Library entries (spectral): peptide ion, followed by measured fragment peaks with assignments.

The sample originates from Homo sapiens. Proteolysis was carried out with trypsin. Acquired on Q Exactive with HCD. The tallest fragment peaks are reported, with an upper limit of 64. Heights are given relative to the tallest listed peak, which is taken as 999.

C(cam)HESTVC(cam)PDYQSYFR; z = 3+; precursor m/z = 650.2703
- 135.047[25]
- 136.075[91] <imm Y>
- 167.019[999]
- 175.119[92] <y1>
- 178.052[30]
- 185.091[21] <internal-PD-CO>
- 210.025[807]
- 212.021[37]
- 213.087[157] <internal-PD>
- 227.020[18]
- 251.101[21] <internal-SY>
- 258.091[21] <internal-C(cam)P>
- 282.021[21]
- 283.067[22]
- 290.019[30]
- 292.131[17] <internal-YQ>
- 298.096[132] <b2>
- 312.150[18]
- 315.927[27]
- 322.187[22] <y2>
- 327.091[38]
- 358.019[81]
- 373.115[24] <internal-C(cam)PD>
- 376.149[23] <internal-PDY>
- 380.525[191]
- 427.138[113] <b3>
- 429.086[18]
- 436.228[25]
- 485.251[31] <y3>
- 514.170[30] <b4>
- 529.235[18] <y8-H2O++>
- 533.284[34]
- 538.244[67] <y8++>
- 572.282[234] <y4>
- 579.200[65]
- 580.188[19]
- 583.343[164]
- 597.209[212] <b5-H2O>
- 602.930[19]
- 609.760[17]
- 615.215[179] <b5>
- 618.762[23]
- 635.317[28]
- 661.251[16]
- 670.253[19]
- 683.323[28]
- 686.286[22] <a6>
- 696.274[279] <b6-H2O>
- 700.343[161] <y5>
- 714.286[157] <b6>
- 783.312[22]
- 790.361[94]
- 857.315[19]
- 863.406[251] <y6>
- 867.397[20]
- 874.316[72] <b7>
- 978.427[134] <y7>
- 1057.479[62] <y8-H2O>
- 1075.483[500] <y8>
- 1086.398[28] <b9>
- 1131.523[18]
- 1165.578[74]
- 1166.571[74]
- 1235.486[23]
Confidence: near certain

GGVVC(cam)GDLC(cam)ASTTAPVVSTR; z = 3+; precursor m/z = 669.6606
- 167.082[27]
- 169.097[47] <internal-AP>
- 169.133[77] <internal-PV-CO>
- 175.119[77] <y1>
- 185.092[32]
- 186.123[45] <a3>
- 197.128[73] <internal-PV>
- 199.180[47]
- 201.123[25]
- 214.118[312] <b3>
- 254.114[25]
- 260.106[43] <internal-VC(cam)>
- 285.192[97] <a4>
- 313.187[113] <b4>
- 329.697[174] <y6++>
- 333.086[97] <internal-C(cam)GD>
- 363.199[69] <y3>
- 374.148[55]
- 436.214[96]
- 445.228[34]
- 446.169[39] <internal-C(cam)GDL>
- 462.267[152] <y4>
- 463.201[25]
- 463.262[25]
- 473.216[52] <b5>
- 515.205[28]
- 535.285[70]
- 561.336[77] <y5>
- 606.200[31]
- 636.276[47]
- 641.363[30] <y6-NH3>
- 645.268[26] <b7>
- 658.388[999] <y6>
- 677.230[34]
- 695.313[90]
- 729.425[197] <y7>
- 730.437[57]
- 747.408[31]
- 747.904[35]
- 748.403[37]
- 749.358[27]
- 758.345[39] <b8>
- 764.384[25]
- 780.392[56]
- 780.635[35]
- 784.437[30]
- 824.893[38]
- 830.474[211] <y8>
- 833.896[28]
- 895.503[33]
- 918.366[37]
- 930.333[26]
- 931.522[97] <y9>
- 940.453[54]
- 971.004[26]
- 982.533[129]
- 989.410[39] <b10>
- 1018.555[100] <y10>
- 1020.552[35]
- 1053.570[41]
- 1085.555[26]
- 1089.590[56] <y11>
- 1213.597[32]
- 1249.626[28] <y12>
Confidence: near certain

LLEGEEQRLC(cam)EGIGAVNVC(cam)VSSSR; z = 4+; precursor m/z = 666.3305
- 186.123[84] <internal-VN-CO>
- 187.144[40]
- 199.180[296] <a2>
- 201.123[43]
- 214.118[130] <internal-VN>
- 227.175[163] <b2>
- 228.134[53] <internal-GIG>
- 232.111[64] <internal-VC(cam)-CO>
- 260.106[55] <internal-VC(cam)>
- 347.101[44] <internal-C(cam)EG>
- 348.160[68] <y6++>
- 349.184[89] <y3>
- 356.218[38] <b3>
- 436.214[628] <y4>
- 535.283[558] <y5>
- 537.818[37]
- 594.751[43]
- 601.865[74]
- 651.293[49]
- 658.402[104]
- 672.713[48]
- 673.047[69]
- 679.807[67]
- 695.313[999] <y6>
- 707.834[174] <b12++>
- 714.948[113]
- 715.322[47]
- 736.344[55]
- 750.376[59]
- 764.377[50] <b13++>
- 771.859[54]
- 780.469[196]
- 784.391[65]
- 792.886[162] <b14++>
- 794.382[284] <y7>
- 804.367[47]
- 805.413[75]
- 814.406[39]
- 828.404[94] <b15++>
- 837.009[71]
- 891.397[54] <y8-NH3>
- 894.528[56]
- 898.440[52]
- 908.424[269] <y8>
- 919.391[66]
- 951.548[43]
- 952.047[60]
- 955.484[56] <b8>
- 985.477[44]
- 1002.427[46]
- 1007.493[42] <y9>
- 1008.570[72]
- 1068.567[70] <b9>
- 1118.527[40] <y11-NH3>
- 1135.551[52] <y11>
- 1188.495[57]
- 1228.595[47] <b10>
- 1229.580[56]
- 1301.583[65]
- 1357.643[54] <b11>
- 1358.622[65]
- 1414.663[80] <b12>
- 1429.633[36]
- 1527.744[71] <b13>
Confidence: near certain

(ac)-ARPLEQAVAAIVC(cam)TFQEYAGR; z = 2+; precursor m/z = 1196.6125
- 173.128[280]
- 175.119[717] <y1>
- 183.113[215]
- 183.149[320] <internal-PL-CO>
- 197.128[222]
- 201.123[306]
- 211.144[252] <internal-PL>
- 215.139[231] <internal-LE-CO>
- 216.098[368]
- 221.190[196]
- 228.134[319]
- 240.098[208]
- 243.134[217] <internal-LE>
- 270.156[999] <b2>
- 274.187[257]
- 340.187[209] <internal-PLE>
- 466.241[840] <y4>
- 468.245[241] <internal-PLEQ>
- 609.337[815] <b5>
- 791.404[404] <b7-NH3>
- 808.432[201] <b7>
- 907.508[308] <b8>
- 908.500[204]
- 971.466[214] <y8>
- 978.539[250] <b9>
- 1049.577[489] <b10>
- 1131.482[367] <y9>
- 1132.544[208]
- 1151.116[288]
- 1151.603[441]
- 1153.580[264]
- 1162.656[464] <b11>
- 1164.614[218]
- 1167.605[198]
- 1174.617[651]
- 1175.093[617]
- 1187.608[794] <parent-H2O++>
- 1189.582[379]
- 1221.640[197]
- 1230.564[390] <y10>
- 1261.733[520] <b12>
- 1262.717[316]
- 1263.673[194]
- 1273.660[213]
- 1297.687[195]
- 1332.688[198]
- 1335.699[248]
- 1343.650[335] <y11>
- 1344.681[273]
- 1349.698[200]
- 1414.709[441]
- 1421.740[252] <b13>
- 1422.744[253] <b13 M+1>
- 1432.729[215]
- 1485.715[534] <y13>
- 1523.801[223]
- 1584.791[382] <y14>
- 1655.836[383] <y15>
- 1656.870[284]
- 1669.887[197] <b15>
- 1670.867[202]
- 1783.878[599] <y16>
- 1926.974[457] <b17>
- 2123.062[703] <y19>
Confidence: near certain

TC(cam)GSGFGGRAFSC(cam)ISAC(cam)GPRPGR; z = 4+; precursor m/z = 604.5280
- 171.076[29]
- 175.119[22] <y1>
- 178.053[21]
- 185.129[19]
- 190.064[15] <internal-C(cam)G-CO>
- 210.025[220]
- 210.087[23]
- 218.059[31] <internal-C(cam)G>
- 223.987[28]
- 227.048[80]
- 228.098[51]
- 234.091[69] <a2>
- 241.997[125]
- 262.085[149] <b2>
- 305.091[17] <internal-C(cam)GS>
- 319.105[22] <b3>
- 329.193[33] <y3>
- 479.238[43] <y9++>
- 535.780[31] <y10++>
- 570.760[15]
- 574.758[22]
- 575.013[29]
- 575.262[32]
- 579.265[17] <y22++++>
- 579.516[13] <y22++++ M+1>
- 583.619[18] <y16+++>
- 583.951[26] <y16+++ M+1>
- 585.009[13]
- 585.264[12]
- 589.514[14]
- 599.376[30]
- 600.023[18] <parent-H2O++++>
- 600.275[21] <parent-NH3++++>
- 602.626[151] <y17+++>
- 615.794[16] <y11++>
- 622.339[24] <y6-NH3>
- 651.650[62] <y18+++>
- 659.312[44] <y12++>
- 670.655[178] <y19+++>
- 686.308[26]
- 688.332[19]
- 693.995[16]
- 699.666[219] <y20+++>
- 706.997[16]
- 712.668[45]
- 718.673[999] <y21+++>
- 732.842[17] <y13++>
- 742.337[14]
- 750.331[18]
- 766.681[17]
- 768.363[36] <y14++>
- 772.016[105] <y22+++>
- 782.375[24] <y7-NH3>
- 814.854[37]
- 849.478[22]
- 850.354[33]
- 850.872[30]
- 853.407[17] <y8-NH3>
- 866.409[12] <y16-NH3++>
- 894.925[25] <y17-NH3++>
- 913.413[18]
- 940.441[27] <y9-NH3>
- 999.458[15]
- 1084.465[13]
Confidence: near certain